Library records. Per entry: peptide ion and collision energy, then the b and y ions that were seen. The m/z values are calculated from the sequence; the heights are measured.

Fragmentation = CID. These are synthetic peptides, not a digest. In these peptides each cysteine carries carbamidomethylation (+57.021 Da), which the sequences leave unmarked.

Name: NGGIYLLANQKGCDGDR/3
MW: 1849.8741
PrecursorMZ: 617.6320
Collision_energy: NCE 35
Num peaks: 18
229.093 9 b3+
342.177 11 b4+
347.167 3 y3+
404.174 2 y7++
468.204 2 y8++
505.241 3 b5+
525.225 20 y9++
560.744 9 y10++
586.825 1 b11++
673.828 16 y12++
679.246 5 y6+
731.409 3 b7+
755.359 100 y13++
802.446 3 b8+
807.341 2 y7+
811.901 11 y14++
840.412 11 y15++
868.923 4 y16++

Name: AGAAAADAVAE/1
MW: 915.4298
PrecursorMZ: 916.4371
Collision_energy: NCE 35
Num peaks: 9
342.177 1 b5+
413.214 5 b6+
528.241 8 b7+
575.267 2 y6+
599.278 19 b8+
698.347 100 b9+
717.341 1 y8+
769.384 66 b10+
845.400 2 y10+

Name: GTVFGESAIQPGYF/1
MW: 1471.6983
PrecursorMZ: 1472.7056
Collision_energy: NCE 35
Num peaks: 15
483.224 10 y4+
591.277 3 b6+
611.282 24 y5+
678.309 2 b7+
724.366 3 y6+
749.346 11 b8+
862.430 40 b9+
882.436 4 y8+
990.489 100 b10+
1068.500 4 y10+
1087.542 4 b11+
1144.563 7 b12+
1215.568 7 y11+
1307.627 77 b13+
1314.636 2 y12+

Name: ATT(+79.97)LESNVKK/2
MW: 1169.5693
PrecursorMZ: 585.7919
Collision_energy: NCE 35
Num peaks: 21
173.092 6 b2+
275.208 12 y2+
288.179 1 y5++
352.701 2 y6++
354.106 23 b3+
374.276 12 y3+
409.243 10 y7++
467.190 7 b4+
488.319 13 y4+
499.750 36 y8++
512.739 11 b9++
550.273 25 y9++
575.351 77 y5+
596.233 7 b5+
683.265 3 b6+
704.394 100 y6+
797.308 5 b7+
817.478 79 y7+
896.376 15 b8+
998.492 9 y8+
1024.471 10 b9+

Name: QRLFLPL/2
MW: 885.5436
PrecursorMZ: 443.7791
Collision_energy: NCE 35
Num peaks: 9
229.155 88 y2+
285.167 1 b2+
329.705 2 b5++
342.239 8 y3+
378.232 31 b6++
398.251 2 b3+
545.319 8 b4+
658.404 100 b5+
755.456 1 b6+

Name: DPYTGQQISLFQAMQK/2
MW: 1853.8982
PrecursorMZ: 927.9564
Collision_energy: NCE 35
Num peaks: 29
275.171 1 y2+
376.150 7 b3+
406.212 9 y3+
477.198 30 b4+
533.292 1 y9++
534.219 4 b5+
605.308 18 y5+
661.350 1 y11++
662.278 15 b6+
740.385 8 y13++
752.376 47 y6+
790.337 26 b7+
821.917 21 y14++
865.460 24 y7+
870.443 23 y15++
903.421 59 b8+
952.492 100 y8+
990.453 12 b9+
1065.576 45 y9+
1103.537 22 b10+
1193.635 30 y10+
1250.605 20 b11+
1321.693 8 y11+
1378.664 48 b12+
1449.701 10 b13+
1479.762 24 y13+
1580.741 7 b14+
1642.826 2 y14+
1708.800 4 b15+

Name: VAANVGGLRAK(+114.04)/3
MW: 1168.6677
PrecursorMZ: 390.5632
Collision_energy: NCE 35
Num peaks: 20
171.113 16 b2+
242.150 3 b3+
261.156 3 y1+
301.193 2 y4++
329.703 6 y5++
332.193 4 y2+
356.193 4 b4+
358.214 21 y6++
407.748 9 y7++
419.748 3 b9++
455.261 7 b5+
464.770 8 y8++
488.294 5 y3+
500.288 100 y9++
512.283 2 b6+
535.807 26 y10++
601.378 2 y4+
658.399 5 y5+
715.421 8 y6+
814.489 1 y7+

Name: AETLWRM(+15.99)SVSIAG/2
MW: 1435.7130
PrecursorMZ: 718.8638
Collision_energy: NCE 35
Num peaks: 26
302.135 2 b3+
347.193 11 y4+
415.219 5 b4+
446.261 3 y5+
452.721 3 b7++
496.237 2 b8++
511.758 2 y9++
533.293 3 y6+
545.771 15 b9++
568.300 6 y10++
589.287 29 b10++
601.298 40 b5+
618.824 24 y11++
645.829 61 b11++
680.328 10 y7+
681.348 100 b12++
683.345 8 y12++
757.399 6 b6+
836.429 10 y8+
904.435 3 b7+
991.467 8 b8+
1022.509 8 y9+
1090.535 69 b9+
1135.593 3 y10+
1177.567 18 b10+
1290.651 3 b11+